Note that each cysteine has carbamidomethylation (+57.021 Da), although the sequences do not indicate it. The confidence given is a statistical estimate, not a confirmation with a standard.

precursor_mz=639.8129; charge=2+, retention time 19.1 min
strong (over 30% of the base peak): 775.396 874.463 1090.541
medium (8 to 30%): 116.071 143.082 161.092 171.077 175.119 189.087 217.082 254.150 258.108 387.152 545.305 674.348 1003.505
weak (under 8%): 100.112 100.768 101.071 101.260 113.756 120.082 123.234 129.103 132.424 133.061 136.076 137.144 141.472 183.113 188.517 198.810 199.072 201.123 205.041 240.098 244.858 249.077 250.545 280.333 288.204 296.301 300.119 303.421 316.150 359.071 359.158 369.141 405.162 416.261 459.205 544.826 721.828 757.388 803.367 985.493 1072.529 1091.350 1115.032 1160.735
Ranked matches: {"STSEVTEEQIR": "99%"}
Modified residues: none
Elemental formula: C51H87N15O23
Calculated mass: 1277.6099 Da
Share of listed intensity explained: 74%
Bond coverage: 9 of 10
From protein: Serine/threonine-protein kinase PknG (pknG, P9WI73)
Taxon: Mycobacterium tuberculosis
Measured neutral mass: 1277.611 Da
Residues whose order the peaks leave open: S1-T2
Marked peaks: [(101.071, "immonium Q"), (161.092, "a2"), (171.077, "b2-H2O"), (175.119, "y1"), (183.113, "int VT-H2O"), (189.087, "b2"), (199.072, "int SE-H2O"), (201.123, "int VT"), (217.082, "int SE"), (258.108, "b3-H2O"), (288.204, "y2"), (316.150, "int SEV"), (387.152, "b4-H2O"), (405.162, "b4"), (416.261, "y3"), (545.305, "y4"), (674.348, "y5"), (757.388, "y6-H2O"), (775.396, "y6"), (874.463, "y7"), (985.493, "y8-H2O"), (1003.505, "y8"), (1072.529, "y9-H2O"), (1090.541, "y9")]

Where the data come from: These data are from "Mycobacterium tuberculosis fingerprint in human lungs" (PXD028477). Species listed for the study: Homo sapiens and Mycobacterium tuberculosis H37Rv. The sample: material: exhaled breath condensate; extract: total protein, trypsin digest. Protease used: trypsin. Acquisition was done on Q Exactive HF-X.